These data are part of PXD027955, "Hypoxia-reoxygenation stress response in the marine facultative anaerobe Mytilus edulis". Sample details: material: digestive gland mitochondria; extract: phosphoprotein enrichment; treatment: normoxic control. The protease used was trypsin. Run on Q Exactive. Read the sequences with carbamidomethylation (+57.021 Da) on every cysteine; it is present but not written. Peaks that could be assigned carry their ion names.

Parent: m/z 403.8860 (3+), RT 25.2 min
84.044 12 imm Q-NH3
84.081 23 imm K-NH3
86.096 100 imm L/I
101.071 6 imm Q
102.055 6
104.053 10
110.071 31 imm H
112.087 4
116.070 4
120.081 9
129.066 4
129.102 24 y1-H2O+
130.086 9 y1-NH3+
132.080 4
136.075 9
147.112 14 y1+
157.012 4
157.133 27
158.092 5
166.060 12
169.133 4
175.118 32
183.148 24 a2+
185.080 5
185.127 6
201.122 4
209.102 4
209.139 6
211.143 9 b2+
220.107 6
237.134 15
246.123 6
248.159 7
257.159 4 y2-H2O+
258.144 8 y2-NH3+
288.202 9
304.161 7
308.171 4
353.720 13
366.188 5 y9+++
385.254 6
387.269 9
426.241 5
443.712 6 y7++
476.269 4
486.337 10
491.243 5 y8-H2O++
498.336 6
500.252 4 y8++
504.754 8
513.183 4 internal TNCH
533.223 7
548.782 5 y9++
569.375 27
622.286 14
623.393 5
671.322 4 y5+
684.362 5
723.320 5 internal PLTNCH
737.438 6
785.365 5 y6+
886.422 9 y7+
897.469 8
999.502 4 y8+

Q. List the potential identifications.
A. IPLTNCHVQK
Estimated probability: 0.99
Other possibilities: none found
Probable co-eluting peptide: VHAIPLR, 2+, precursor 403.26. Ions: 175.118 -> y1+ | 237.134 -> b2+ | 288.202 -> y2+ | 308.171 -> b3+ | 385.254 -> y3+ | 498.336 -> y4+ | 569.375 -> y5+